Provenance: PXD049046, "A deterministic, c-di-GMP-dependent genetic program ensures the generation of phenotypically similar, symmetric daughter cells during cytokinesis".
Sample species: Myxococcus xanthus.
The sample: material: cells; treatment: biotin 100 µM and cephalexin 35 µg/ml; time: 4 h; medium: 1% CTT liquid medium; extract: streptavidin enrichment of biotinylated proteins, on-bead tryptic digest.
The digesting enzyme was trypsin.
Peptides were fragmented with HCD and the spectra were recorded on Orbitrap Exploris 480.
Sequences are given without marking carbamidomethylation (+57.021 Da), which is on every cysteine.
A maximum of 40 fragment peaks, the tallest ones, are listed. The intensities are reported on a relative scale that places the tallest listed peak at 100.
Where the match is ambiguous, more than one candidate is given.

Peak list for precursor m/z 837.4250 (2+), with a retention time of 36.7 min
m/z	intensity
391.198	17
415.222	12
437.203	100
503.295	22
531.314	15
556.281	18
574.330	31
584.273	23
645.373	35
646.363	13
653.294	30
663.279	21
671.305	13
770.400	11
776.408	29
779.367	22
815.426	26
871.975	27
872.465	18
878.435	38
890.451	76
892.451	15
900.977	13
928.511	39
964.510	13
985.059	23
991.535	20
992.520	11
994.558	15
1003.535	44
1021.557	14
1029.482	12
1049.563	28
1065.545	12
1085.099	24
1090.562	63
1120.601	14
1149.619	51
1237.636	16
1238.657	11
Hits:
1. (pyro)-QPLDFSINMAASQLR 90%
Chemical formula: C73H116N20O23S
Intensity explained: 48%
Observed mass: 1672.835 Da
Peak identities:
437.20,b(4)
503.30,y(4)
574.33,y(5)
584.27,b(5)
645.37,y(6)
653.29,b(6)-H2O
671.31,b(6)
776.41,y(7)
890.45,y(8)
1003.54,y(9)
1029.48,b(9)
1090.56,y(10)
1237.64,y(11)